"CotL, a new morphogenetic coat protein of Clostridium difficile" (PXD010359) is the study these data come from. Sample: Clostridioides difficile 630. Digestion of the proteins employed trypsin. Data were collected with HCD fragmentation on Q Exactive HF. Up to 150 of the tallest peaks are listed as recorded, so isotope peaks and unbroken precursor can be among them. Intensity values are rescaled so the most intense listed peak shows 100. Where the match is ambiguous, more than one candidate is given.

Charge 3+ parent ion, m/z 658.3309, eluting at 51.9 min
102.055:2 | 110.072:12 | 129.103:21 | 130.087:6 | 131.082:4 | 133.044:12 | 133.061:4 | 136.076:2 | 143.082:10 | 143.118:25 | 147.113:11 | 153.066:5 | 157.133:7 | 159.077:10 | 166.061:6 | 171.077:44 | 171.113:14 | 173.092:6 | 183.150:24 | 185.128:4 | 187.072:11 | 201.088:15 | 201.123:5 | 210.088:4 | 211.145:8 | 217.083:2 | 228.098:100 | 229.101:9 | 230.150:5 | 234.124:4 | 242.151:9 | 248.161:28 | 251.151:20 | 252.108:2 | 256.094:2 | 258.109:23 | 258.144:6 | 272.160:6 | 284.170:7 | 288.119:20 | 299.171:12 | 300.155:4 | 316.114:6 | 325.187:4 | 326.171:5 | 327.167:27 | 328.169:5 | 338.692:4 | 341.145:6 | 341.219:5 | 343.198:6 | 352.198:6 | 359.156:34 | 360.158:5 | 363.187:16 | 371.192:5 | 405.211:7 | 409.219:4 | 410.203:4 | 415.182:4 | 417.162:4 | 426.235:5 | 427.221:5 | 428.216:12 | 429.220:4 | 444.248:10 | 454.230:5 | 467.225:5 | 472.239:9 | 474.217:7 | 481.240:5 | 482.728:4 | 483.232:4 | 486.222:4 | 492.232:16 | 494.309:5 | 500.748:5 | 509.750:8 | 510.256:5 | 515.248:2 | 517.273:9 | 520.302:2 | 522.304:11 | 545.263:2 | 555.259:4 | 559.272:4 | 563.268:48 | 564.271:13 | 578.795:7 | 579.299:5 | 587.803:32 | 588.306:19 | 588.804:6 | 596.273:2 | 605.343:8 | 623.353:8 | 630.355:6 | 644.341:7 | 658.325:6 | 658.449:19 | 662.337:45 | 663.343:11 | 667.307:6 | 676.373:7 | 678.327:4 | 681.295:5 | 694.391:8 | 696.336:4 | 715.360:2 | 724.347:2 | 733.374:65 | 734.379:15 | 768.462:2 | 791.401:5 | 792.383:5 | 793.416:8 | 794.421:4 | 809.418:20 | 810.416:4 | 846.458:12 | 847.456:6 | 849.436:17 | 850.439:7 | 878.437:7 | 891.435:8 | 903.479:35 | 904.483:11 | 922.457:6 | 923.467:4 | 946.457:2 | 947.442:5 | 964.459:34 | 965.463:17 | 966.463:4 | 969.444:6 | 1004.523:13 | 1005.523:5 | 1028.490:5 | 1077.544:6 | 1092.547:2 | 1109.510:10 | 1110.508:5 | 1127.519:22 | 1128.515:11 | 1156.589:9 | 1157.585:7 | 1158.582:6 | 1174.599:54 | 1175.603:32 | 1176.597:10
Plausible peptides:
- IHTGLTADC[Carbamidomethyl]TGLAVAEDTK - good, 90%
Modifications: carbamidomethylation on C9
Intensity explained: 42%
Protein: Electron transfer flavoprotein subunit alpha (etfA3, Q18AQ5)
Residues: 112-130
Observed mass: 1971.971 Da
Ions assigned: y7 at 733.374, y5 at 563.268, y6 at 662.337, y9 at 903.479, y2 at 248.161, b11 at 1127.519, y1-H2O at 129.103, b8 at 809.418, int. TAD at 288.119, b2 at 251.151, y3 at 363.187, y4 at 492.232, y7 iso1 at 734.379, y5 iso1 at 564.271, y10 at 1004.523, immonium H at 110.072, y8 at 846.458, immonium C(cam) at 133.044, b5 at 522.304, b11 iso1 at 1128.515, y1 at 147.113, y6 iso1 at 663.343, y9 iso1 at 904.483, b11-H2O at 1109.510, int. GLA at 242.151, b6 at 623.353, b7 at 694.391, b6-H2O at 605.343, y4-H2O at 474.217, b7-H2O at 676.373, b8 2+ at 405.211, int. TGL at 272.160, precursor 3+ at 658.325, b9 at 969.444, y1-NH3 at 130.087, int. GLTA at 343.198, y3-H2O 2+ at 173.092, b3 at 352.198, y13-NH3 2+ at 667.307, int. AED at 316.114, y8 iso1 at 847.456, b8-H2O at 791.401, y10 iso1 at 1005.523, b11-H2O iso1 at 1110.508, int. AVAE at 371.192, int. GLAV at 341.219, y2-H2O at 230.150, a5 at 494.309, int. VAED at 415.182, b4 at 409.219, b7-H2O 2+ at 338.692, int. AEDT at 417.162, int. VAE at 300.155, b8 iso1 at 810.416, b11-H2O 2+ at 555.259, immonium E at 102.055, y7-H2O at 715.360, y5-H2O at 545.263